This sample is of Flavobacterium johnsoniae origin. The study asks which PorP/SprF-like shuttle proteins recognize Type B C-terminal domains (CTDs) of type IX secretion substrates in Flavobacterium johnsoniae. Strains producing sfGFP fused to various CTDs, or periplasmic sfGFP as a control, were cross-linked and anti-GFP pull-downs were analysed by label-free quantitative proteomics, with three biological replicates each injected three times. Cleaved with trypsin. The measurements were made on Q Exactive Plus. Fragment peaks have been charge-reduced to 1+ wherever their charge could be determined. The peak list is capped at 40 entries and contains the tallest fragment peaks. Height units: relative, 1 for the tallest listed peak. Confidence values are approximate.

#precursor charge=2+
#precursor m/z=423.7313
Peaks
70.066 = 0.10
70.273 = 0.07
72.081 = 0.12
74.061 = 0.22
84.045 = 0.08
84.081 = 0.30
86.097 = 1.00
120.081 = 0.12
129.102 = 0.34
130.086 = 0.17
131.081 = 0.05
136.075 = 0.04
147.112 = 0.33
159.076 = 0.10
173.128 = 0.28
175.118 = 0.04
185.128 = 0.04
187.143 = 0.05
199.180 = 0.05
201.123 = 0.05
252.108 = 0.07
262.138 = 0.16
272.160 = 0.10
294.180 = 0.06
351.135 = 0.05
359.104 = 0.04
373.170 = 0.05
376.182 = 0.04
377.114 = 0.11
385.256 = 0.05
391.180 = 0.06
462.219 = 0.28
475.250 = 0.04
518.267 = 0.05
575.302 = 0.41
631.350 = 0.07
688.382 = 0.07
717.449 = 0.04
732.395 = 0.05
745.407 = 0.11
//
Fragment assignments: 74.061 (a1); 84.045 (imm(E-H2O)); 84.081 (imm(K-NH3)); 86.097 (imm(L/I)); 129.102 (y1-H2O); 130.086 (y1-NH3); 131.081 (a2); 147.112 (y1); 159.076 (b2); 185.128 (int(IA)); 262.138 (y2); 272.160 (b3); 373.170 (y3-H2O); 391.180 (y3); 462.219 (y4); 575.302 (y5); 688.382 (y6); 745.407 (y7)
Sequences that fit:
* TGIIAEDK [0.99]
PTMs: none
Chemical formula: C36H63N9O14
Calculated monoisotopic mass: 845.4494 Da
Mass error: -1.7 ppm
Matched intensity: 71%
Bonds covered: 7 of 7
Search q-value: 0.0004
Precursor neutral mass: 845.448 Da
Order taken from the database: none